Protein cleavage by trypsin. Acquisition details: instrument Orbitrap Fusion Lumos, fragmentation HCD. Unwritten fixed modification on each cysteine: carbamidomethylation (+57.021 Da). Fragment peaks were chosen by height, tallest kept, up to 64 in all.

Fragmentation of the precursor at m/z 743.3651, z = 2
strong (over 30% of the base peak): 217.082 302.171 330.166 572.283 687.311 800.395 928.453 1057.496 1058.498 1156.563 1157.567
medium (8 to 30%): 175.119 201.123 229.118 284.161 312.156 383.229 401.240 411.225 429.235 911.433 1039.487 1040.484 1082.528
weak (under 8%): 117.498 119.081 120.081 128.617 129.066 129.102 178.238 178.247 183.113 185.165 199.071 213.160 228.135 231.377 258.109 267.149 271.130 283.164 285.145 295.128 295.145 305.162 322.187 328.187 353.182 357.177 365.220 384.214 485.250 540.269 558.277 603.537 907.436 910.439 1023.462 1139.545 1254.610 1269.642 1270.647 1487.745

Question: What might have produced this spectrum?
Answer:
- TDLVEQIDSYFR - confident

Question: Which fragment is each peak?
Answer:
120.081 immonium F
175.119 y1
185.165 int LV-CO
199.071 b2-H2O
201.123 int DL-CO
213.160 int LV
217.082 b2
229.118 int DL
258.109 int EQ
302.171 a3
305.162 y2-NH3
312.156 b3-H2O
322.187 y2
328.187 int DLV
330.166 b3
357.177 int VEQ
401.240 a4
411.225 b4-H2O
429.235 b4
485.250 y3
540.269 b5-H2O
558.277 b5
572.283 y4
687.311 y5
800.395 y6
910.439 y7-H2O
911.433 y7-NH3
928.453 y7
1039.487 y8-H2O
1040.484 y8-H2O 13C
1057.496 y8
1058.498 y8 13C
1139.545 y9-NH3
1156.563 y9
1269.642 y10

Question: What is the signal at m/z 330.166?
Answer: m/z 330.166 is assigned as b3, that is, the first 3 residues (TDL), charge 1+.

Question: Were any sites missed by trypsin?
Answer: No.

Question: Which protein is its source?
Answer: Uncharacterized protein (CTM46_01885, A0A2D3LI64), residues 83 to 94 (not unique: other genes encoding it, 4).